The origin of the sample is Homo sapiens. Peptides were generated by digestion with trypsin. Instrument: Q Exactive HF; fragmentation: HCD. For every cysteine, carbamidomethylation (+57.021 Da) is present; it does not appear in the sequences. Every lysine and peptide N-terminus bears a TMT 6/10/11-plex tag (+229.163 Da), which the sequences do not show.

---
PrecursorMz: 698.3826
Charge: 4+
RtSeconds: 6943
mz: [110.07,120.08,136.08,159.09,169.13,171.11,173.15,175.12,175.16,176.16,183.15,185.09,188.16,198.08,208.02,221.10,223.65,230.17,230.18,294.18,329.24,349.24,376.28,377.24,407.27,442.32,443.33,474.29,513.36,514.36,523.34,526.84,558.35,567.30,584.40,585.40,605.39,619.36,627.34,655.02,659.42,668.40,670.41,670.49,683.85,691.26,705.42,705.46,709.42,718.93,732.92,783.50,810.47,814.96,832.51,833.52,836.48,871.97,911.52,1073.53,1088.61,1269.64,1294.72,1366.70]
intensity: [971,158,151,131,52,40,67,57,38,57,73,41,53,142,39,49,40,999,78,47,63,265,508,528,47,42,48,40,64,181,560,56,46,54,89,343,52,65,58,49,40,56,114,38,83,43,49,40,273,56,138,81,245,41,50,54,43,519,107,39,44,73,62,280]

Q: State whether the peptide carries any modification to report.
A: None.

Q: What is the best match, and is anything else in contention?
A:
- FPPVLLRPGEEYDHTTWFK, 99%

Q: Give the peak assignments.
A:
m/z 110.07: imm H
m/z 120.08: imm F
m/z 136.08: imm Y
m/z 159.09: imm W
m/z 230.17: cleaved tag
m/z 294.18: int(PPV)
m/z 349.24: a1
m/z 376.28: y1
m/z 377.24: b1
m/z 407.27: int(PPVL)
m/z 474.29: b2
m/z 523.34: y2
m/z 526.84: b7++
m/z 627.34: b14+++
m/z 668.40: b10++
m/z 670.41: b4
m/z 691.26: int(PGEEYD)
m/z 709.42: y3
m/z 732.92: b11++
m/z 783.50: b5
m/z 810.47: y4
m/z 871.97: b13++
m/z 911.52: y5

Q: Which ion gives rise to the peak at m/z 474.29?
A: That peak, m/z 474.29, is b2: the first 2 residues (FP), charge 1+.

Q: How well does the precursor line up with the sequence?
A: The deviation from the calculated m/z of 698.3809 is +2.4 ppm.